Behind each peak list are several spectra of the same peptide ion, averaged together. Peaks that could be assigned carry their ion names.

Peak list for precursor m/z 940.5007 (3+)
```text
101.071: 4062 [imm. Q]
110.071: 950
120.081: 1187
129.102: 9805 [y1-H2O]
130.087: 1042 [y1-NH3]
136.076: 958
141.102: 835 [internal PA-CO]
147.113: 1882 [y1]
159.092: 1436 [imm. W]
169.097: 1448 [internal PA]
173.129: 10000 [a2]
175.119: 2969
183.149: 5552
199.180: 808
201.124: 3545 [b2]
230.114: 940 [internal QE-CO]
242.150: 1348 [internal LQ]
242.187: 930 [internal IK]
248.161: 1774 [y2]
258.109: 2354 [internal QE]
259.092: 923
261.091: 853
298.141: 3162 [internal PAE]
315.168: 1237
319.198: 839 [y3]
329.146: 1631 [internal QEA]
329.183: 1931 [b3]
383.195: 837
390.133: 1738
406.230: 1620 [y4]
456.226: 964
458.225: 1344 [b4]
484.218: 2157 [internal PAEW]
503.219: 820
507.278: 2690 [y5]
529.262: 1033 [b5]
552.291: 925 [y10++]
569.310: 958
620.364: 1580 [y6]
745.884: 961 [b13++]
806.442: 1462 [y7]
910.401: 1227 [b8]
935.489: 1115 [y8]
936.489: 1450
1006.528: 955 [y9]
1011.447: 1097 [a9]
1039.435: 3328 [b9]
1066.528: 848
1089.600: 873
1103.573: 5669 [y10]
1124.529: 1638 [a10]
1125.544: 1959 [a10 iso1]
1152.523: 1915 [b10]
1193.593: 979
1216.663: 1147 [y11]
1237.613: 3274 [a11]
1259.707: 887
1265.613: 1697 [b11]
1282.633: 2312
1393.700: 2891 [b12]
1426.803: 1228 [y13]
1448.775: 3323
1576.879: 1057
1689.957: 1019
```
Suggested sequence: SLQEAVMEEIIKPILPAEWLTSATK + a sodium ion in place of a proton (+21.982 Da) (site open) - 99%

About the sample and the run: Taxonomy: Escherichia coli. Fragmentation | HCD.